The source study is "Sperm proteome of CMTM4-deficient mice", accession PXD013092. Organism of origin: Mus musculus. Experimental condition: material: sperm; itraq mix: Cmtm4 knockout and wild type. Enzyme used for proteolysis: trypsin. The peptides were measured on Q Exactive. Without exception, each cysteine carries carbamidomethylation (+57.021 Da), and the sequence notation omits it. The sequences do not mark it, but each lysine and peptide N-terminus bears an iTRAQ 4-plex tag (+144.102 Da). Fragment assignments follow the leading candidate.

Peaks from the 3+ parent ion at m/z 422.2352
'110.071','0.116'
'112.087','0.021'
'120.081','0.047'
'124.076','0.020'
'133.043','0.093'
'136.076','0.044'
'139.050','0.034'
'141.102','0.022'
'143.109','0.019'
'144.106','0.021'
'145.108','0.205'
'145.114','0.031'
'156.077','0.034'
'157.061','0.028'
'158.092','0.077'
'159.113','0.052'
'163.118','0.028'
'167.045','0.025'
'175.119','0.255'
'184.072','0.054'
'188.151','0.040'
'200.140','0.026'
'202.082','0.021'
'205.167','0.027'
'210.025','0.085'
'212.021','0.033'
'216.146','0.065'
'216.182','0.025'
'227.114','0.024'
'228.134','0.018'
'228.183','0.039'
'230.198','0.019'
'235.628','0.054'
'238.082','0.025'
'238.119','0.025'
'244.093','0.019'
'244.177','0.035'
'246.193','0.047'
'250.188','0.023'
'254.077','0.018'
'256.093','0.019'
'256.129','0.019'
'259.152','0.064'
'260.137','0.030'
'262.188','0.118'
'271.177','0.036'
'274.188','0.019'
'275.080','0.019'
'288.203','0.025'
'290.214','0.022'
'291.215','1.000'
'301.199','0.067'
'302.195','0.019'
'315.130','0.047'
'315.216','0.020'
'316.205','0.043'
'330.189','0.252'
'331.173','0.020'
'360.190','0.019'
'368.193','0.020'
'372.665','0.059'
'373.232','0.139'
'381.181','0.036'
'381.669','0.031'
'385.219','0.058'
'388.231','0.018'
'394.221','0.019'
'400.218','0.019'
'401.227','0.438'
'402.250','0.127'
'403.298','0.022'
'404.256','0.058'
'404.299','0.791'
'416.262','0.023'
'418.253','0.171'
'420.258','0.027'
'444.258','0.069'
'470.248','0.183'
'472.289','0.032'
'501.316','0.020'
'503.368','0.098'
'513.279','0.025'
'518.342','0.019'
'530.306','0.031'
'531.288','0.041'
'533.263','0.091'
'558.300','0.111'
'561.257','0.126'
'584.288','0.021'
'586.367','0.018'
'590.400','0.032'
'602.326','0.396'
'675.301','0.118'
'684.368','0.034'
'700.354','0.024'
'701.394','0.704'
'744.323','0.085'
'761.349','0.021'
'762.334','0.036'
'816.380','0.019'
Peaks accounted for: 291.215 -> y1 +K | 404.299 -> y2 +I | 503.368 -> y3 +V | 590.400 -> y4 +S | 216.146 -> b1 +A | 330.189 -> b2 +N | 401.227 -> b3 +A | 561.257 -> b4 +C | 675.301 -> b5 +N | 762.334 -> b6 +S | 274.188 -> y1-17 | 744.323 -> b6-18 | 188.151 -> a1 | 302.195 -> a2 | 373.232 -> a3 | 533.263 -> a4 | 133.043 -> immonium C(cam) | 145.108 -> intact tag
Sequence: ANACNSVIK
Chance of being right: 0.99
Other candidates: n/a
Modified residues: only the fixed ones | Formula: C47[13C]6H93N15[15N]2O16S | Monoisotopic mass: 1263.6849 Da | Mass error: -0.9 ppm | Matched intensity: 45% | Bonds covered: 8 of 8 | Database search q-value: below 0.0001 | Organism: Mus musculus